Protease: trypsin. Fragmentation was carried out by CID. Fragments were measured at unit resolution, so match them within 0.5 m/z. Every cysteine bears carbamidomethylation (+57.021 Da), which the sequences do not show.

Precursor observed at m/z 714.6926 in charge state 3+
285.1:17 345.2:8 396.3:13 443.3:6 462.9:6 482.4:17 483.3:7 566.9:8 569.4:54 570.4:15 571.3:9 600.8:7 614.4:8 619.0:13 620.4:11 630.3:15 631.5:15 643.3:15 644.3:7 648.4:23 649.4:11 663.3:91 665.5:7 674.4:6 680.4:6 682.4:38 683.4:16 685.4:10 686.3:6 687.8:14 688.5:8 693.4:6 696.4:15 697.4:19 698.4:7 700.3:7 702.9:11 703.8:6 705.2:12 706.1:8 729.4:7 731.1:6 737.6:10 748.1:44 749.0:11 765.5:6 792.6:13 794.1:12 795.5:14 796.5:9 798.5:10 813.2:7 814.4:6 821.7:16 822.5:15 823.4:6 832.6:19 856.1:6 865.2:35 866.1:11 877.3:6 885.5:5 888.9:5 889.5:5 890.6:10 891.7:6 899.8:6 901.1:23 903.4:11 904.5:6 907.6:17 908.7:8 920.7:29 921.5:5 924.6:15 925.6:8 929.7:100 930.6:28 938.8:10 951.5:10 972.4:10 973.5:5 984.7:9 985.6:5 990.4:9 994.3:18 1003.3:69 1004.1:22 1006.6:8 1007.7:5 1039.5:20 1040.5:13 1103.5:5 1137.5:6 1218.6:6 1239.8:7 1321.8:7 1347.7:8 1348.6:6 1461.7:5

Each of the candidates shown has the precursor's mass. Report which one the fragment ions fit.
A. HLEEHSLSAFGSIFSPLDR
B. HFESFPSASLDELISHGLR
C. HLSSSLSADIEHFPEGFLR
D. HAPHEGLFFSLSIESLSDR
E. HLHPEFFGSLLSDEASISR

The answer is B.

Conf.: very strong
Interpreted peaks: b2 = 285.1, y3 = 345.2, b3-H2O = 396.3, y8 2+ = 462.9, y4 = 482.4, y5 = 569.4, y5 isotope = 570.4, b11-H2O 2+ = 600.8, b5-H2O = 630.3, b5 = 648.4, b5 isotope = 649.4, b12 2+ = 674.4, y6 = 682.4, y6 isotope = 683.4, b13 2+ = 731.1, y14 2+ = 748.1, y7 = 795.5, y7 isotope = 796.5, y15 2+ = 821.7, y16 2+ = 865.2, b8-H2O = 885.5, b16-H2O 2+ = 890.6, b8 = 903.4, b8 isotope = 904.5, y8-NH3 = 907.6, y8-NH3 isotope = 908.7, y8 = 924.6, y8 isotope = 925.6, y17 2+ = 929.7, b9-H2O = 972.4, b9-H2O isotope = 973.5, b18 2+ = 984.7, b9 = 990.4, y18 2+ = 1003.3, y9 = 1039.5, y9 isotope = 1040.5, b10 = 1103.5, b11 = 1218.6, y11 = 1239.8, b12 = 1347.7, b12 isotope = 1348.6